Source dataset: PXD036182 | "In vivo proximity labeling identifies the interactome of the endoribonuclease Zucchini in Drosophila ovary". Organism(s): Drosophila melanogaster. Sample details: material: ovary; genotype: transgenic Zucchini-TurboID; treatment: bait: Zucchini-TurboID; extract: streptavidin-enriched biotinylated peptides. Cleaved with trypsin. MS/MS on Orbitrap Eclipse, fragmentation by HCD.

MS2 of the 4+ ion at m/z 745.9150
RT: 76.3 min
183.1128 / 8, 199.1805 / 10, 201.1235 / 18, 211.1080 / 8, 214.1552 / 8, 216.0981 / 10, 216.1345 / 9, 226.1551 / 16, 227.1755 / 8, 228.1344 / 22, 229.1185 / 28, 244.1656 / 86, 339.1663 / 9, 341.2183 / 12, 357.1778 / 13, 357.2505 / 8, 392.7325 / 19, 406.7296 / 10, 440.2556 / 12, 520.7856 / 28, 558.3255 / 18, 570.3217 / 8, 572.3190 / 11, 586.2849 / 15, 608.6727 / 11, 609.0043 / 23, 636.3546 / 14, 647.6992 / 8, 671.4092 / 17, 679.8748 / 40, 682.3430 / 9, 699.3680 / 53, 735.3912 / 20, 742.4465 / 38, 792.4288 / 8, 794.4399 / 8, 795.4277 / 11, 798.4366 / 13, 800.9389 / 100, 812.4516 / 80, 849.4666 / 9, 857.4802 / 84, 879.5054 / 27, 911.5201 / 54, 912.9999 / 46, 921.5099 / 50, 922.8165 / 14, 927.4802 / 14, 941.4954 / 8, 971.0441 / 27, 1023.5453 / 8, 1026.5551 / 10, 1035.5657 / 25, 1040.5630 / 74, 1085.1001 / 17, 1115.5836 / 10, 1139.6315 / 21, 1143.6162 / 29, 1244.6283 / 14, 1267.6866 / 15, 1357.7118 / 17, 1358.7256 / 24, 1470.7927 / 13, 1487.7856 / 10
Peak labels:
244.1656: y2
357.2505: y3
558.3255: y5
671.4092: y6
742.4465: y7
879.5054: y8
440.2556: y8(2+)
1143.6162: y10
636.3546: y11(2+)
679.8748: y12(2+)
1487.7856: y13
800.9389: y14(2+)
857.4802: y15(2+)
921.5099: y16(2+)
971.0441: y17(2+)
647.6992: y17(3+)
1035.5657: y18(2+)
1085.1001: y19(2+)
229.1185: b2
586.2849: b5
699.3680: b6
812.4516: b7
406.7296: b7(2+)
911.5201: b8
1040.5630: b9
520.7856: b9(2+)
1139.6315: b10
570.3217: b10(2+)
1267.6866: b11
226.1551: y2-H2O
735.3912: y13-H2O(2+)
792.4288: y14-NH3(2+)
912.9999: y16-NH3(2+)
1026.5551: y18-H2O(2+)
211.1080: b2-H2O
682.3430: b6-NH3
794.4399: b7-H2O
795.4277: b7-NH3
1023.5453: b9-NH3
201.1235: a2
199.1805: int LL-CO
216.1345: int SK
227.1755: int LL
228.1344: int NL
339.1663: int EVQ-H2O
341.2183: int NLL
357.1778: int EVQ
Candidate: LDDKNLLVEVQLLESKTYHALSNLPK (almost certain, 99%)
Calculated mass: 2979.6281 Da
Mass error: +0.9 ppm
Explained intensity: 85%
Protein: 26S proteasome non-ATPase regulatory subunit 11 (Rpn6, Q7KLV9)
Location: 160-185
Precursor neutral mass: 2979.631 Da
Stretches of unproven order: L1-D2, D3-N5, T17-Y18, S22-N23, P25-K26